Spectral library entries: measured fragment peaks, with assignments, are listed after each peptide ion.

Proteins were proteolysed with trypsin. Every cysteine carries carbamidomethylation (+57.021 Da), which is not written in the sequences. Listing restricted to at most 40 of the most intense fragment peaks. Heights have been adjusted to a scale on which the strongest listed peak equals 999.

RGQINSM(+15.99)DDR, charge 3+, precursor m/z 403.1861
86.099 197 imm L/I
145.095 557
171.137 164
214.125 124
252.033 183
290.145 389 y2
314.190 187 a3
325.842 154
342.185 957 b3
342.207 147
382.191 147
385.126 183
386.241 131
397.509 260 precursor-NH3+++
405.172 956 y3
427.265 199
427.269 173
455.272 743 b4
472.303 128
524.295 180
529.303 163
536.364 305
552.219 249
569.314 625 b5
575.241 282 y5-CH4SO
575.261 131
638.343 157 b6-H2O
639.234 166
639.241 999 y5
641.256 131
656.342 161 b6
675.308 374
735.275 203 y6-H2O
739.353 160
753.271 269 y6
785.362 141 b7-H2O
805.467 501
1126.528 246
1173.536 220
1189.558 871
Confidence: 99%

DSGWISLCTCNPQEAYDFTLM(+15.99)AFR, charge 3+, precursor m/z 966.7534
226.118 132
244.107 94
253.093 999
294.182 313
324.132 485
331.138 109 int. SGW
355.161 339 int. PQE
393.225 111 y3
407.267 137
418.173 333 a4
425.180 97
446.168 426 b4
554.233 109
559.252 183 b5
628.271 120 b6-H2O
646.282 100 b6
653.346 152 y5
754.392 99 y6
833.353 214
837.463 127 y7-CH4SO
901.454 289 y7
902.471 212
946.455 97
952.489 123 y8-CH4SO
1016.493 427 y8
1074.487 387
1115.548 161 y9-CH4SO
1179.551 505 y9
1180.540 241
1250.585 587 y10
1293.636 116
1294.600 99
1315.639 87 y11-CH4SO
1374.642 232
1375.672 187
1379.621 320 y11
1473.730 268
1604.741 288 y13
1636.775 102
2790.374 90
Confidence: 99%

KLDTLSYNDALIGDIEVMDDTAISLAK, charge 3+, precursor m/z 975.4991
201.124 72 y2-NH3
218.150 104 y2
243.135 30 int. IE
286.140 135 int. IGD
331.235 69 y3
357.213 47 b3
371.229 26
399.225 28 int. LIGD
414.195 24 int. NDAL
415.184 68 int. GDIE
418.266 424 y4
480.173 23 int. SYND
528.269 20
531.347 123 y5
561.276 41 b10++
571.343 141 b5
602.388 61 y6
658.377 67 b6
664.295 19
703.439 81 y7
818.458 93 y8
821.438 88 b7
866.458 18
933.489 645 y9
1050.510 84 b9
1064.530 999 y10
1121.551 453 b10
1153.616 21
1163.600 627 y11
1216.614 34 b11-H2O
1234.630 870 b11
1274.623 84 y12-H2O
1292.642 675 y12
1347.708 384 b12
1405.747 67
1519.757 441 b14
1577.772 367 y15
1633.832 19
1690.847 33 y16
1691.874 20
Confidence: 99%

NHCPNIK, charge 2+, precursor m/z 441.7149
86.098 238 imm L/I
200.138 232
235.082 523 b2-NH3
252.106 587 b2
260.197 269 y2
299.127 407
340.172 265
372.138 407 int. CPN
374.245 291 y3
412.141 292 b3
471.296 755 y4
484.244 174
496.214 364
501.275 349
538.221 232
613.323 190
614.297 232 y5-NH3
631.303 676
631.317 850 y5
631.336 290
640.346 290
682.374 116
687.341 307
709.299 249
728.411 116
737.321 116
768.389 697 y6
772.299 116
848.362 581
865.399 994
882.389 587
882.401 587
882.425 999 precursor
882.437 645
882.477 935
883.415 949
Confidence: 99%